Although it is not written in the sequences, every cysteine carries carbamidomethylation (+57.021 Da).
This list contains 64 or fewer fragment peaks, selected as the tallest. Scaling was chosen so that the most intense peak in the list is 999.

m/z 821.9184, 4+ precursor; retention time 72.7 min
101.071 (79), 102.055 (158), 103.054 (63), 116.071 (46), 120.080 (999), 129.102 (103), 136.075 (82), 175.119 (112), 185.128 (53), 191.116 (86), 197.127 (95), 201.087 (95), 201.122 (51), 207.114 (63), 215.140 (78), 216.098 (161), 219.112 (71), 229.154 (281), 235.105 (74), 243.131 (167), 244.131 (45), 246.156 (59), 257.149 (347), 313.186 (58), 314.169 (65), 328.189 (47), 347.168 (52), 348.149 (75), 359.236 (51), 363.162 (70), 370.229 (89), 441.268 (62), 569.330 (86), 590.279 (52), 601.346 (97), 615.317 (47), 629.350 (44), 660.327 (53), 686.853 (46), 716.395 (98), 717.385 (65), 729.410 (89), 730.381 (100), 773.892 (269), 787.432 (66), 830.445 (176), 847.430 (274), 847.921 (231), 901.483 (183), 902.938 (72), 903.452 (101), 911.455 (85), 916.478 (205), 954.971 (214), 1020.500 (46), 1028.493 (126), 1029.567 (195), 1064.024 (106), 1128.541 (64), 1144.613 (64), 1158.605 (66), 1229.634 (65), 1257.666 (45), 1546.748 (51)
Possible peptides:
* LE[Methyl]LAQFAELEAFSQFSSDLDKATQNQLAR, 85%
Precursor error: +2.6 ppm
Bond coverage: 25 of 28
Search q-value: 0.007
Organism: Arabidopsis thaliana
Observed mass: 3283.644 Da
Order not shown by the fragments: L1-E2, D20-K21, N25-Q26
Marked peaks:
| m/z | ion |
|---|---|
| 101.07 | Imm-Q |
| 102.06 | Imm-E |
| 120.08 | Imm-F |
| 175.12 | y1 |
| 185.13 | LA internal |
| 191.12 | FA-CO internal |
| 201.09 | AE internal |
| 207.11 | FS-CO internal |
| 215.14 | EL-CO internal |
| 216.10 | SQ internal |
| 219.11 | FA internal |
| 229.15 | a2 |
| 235.11 | FS internal |
| 243.13 | EL internal |
| 246.16 | y2 |
| 257.15 | b2 |
| 313.19 | LAQ internal |
| 314.17 | AEL internal |
| 328.19 | E[Methyl]LA internal |
| 347.17 | AQF internal |
| 359.24 | y3 |
| 363.16 | FSQ internal |
| 370.23 | b3 |
| 441.27 | b4 |
| 569.33 | b5 |
| 601.35 | y5 |
| 629.35 | y11²⁺ |
| 686.85 | y12²⁺ |
| 716.40 | b6 |
| 729.41 | y6 |
| 730.38 | y13²⁺ |
| 773.89 | y14²⁺ |
| 787.43 | b7 |
| 830.45 | y7 |
| 847.43 | y15²⁺ |
| 901.48 | y8 |
| 902.94 | y16-NH3²⁺ |
| 911.46 | y16²⁺ |
| 916.48 | b8 |
| 954.97 | y17²⁺ |
| 1028.49 | y18²⁺ |
| 1029.57 | b9 |
| 1064.02 | y19²⁺ |
| 1128.54 | y20²⁺ |
| 1144.61 | y10 |
| 1158.61 | b10 |
| 1229.63 | b11 |
| 1257.67 | y11 |
| 1546.75 | b28-H2O²⁺ |

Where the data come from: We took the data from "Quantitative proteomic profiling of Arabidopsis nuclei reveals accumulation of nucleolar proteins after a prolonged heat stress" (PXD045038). organism=Arabidopsis thaliana. Conditions of this sample: strain: Col-0; material: seedling nuclei; time: 15-day-old seedlings; medium: MS medium with 1% sucrose; extract: nuclear protein extract. Peptides were generated by digestion with trypsin. The experiment used Q Exactive Plus as its mass spectrometer.